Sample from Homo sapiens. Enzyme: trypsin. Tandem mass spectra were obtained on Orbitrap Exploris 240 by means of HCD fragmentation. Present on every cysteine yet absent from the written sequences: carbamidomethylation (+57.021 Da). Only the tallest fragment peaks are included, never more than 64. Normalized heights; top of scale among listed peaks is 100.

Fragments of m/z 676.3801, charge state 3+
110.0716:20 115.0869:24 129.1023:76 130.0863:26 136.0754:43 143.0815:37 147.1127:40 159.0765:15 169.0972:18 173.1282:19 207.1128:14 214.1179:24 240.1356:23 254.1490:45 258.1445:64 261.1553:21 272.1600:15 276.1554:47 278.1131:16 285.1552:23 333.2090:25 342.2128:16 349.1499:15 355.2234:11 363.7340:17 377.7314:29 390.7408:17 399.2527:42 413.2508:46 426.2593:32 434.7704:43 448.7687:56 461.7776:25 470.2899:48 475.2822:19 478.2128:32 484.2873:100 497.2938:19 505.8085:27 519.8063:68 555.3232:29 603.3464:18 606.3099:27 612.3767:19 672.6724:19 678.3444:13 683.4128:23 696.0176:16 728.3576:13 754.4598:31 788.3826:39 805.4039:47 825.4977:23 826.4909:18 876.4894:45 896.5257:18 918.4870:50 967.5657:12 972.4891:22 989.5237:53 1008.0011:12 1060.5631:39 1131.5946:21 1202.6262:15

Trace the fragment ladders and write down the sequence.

For the precursor at m/z 676.3801 in charge state 3+, the neutral mass is 2026.118 Da.

y-ion ladder, read starting at the C-terminus, from H2O plus a proton (19.018):
y1 147.1127: +128.0949 = K
y2 276.1554: +129.0427 = E
y4 478.2128: +202.0574 = a gap, perhaps D + S
y5 606.3099: +128.0971 = K
y7 805.4039: +199.0940 = a gap, perhaps A + Q
y8 918.4870: +113.0831 = L/I
y9 989.5237: +71.0367 = A
y10 1060.5631: +71.0394 = A
y11 1131.5946: +71.0315 = A
y12 1202.6262: +71.0316 = A
Gap between the last y ion and the whole peptide (MH+): 824.50 = an unread stretch

Reading from the N-terminal end, the b series starts at a proton (1.007):
b ion 484.2873: +483.2800 = an unread stretch
b ion 612.3767: +128.0894 = K
b ion 683.4128: +71.0361 = A
b ion 754.4598: +71.0470 = A
b ion 825.4977: +71.0379 = A
b ion 896.5257: +71.0280 = A
b ion 967.5657: +71.0400 = A

Combined: {483.2800}KAAAAAAAL{199.0940}K{202.0574}EK. These steps give only the mass of each gap. Read L as L or I.

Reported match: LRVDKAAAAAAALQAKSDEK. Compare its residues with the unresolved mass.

483.2800 = LRVD (calculated 483.281)
199.0940 = QA (calculated 199.096)
202.0574 = SD (calculated 202.059)
Peptide mass: 2026.117 Da (calculated).

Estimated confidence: firm, 99%
Matched peaks:
b4	484.2873
y1-H2O	129.1023
b11^2	519.8063
y2-H2O	258.1445
b9^2	448.7687
y9	989.5237
y8	918.4870
y2	276.1554
y7	805.4039
b8^2	413.2508
b18^2	876.4894
y1	147.1127
y7-NH3	788.3826
y10	1060.5631
AA internal	143.0815
y4	478.2128
b7	754.4598
b7^2	377.7314
b12^2	555.3232
y5	606.3099
y1-NH3	130.0863
b6-H2O^2	333.2090
AAA internal	214.1179
AA-CO internal	115.0869
b8	825.4977
AAAA internal	285.1552
b6	683.4128
y9-NH3	972.4891
y11	1131.5946
b10-H2O^2	475.2822
b5	612.3767
b13-NH3^2	603.3464
b9	896.5257
b6^2	342.2128
y12	1202.6262
b10	967.5657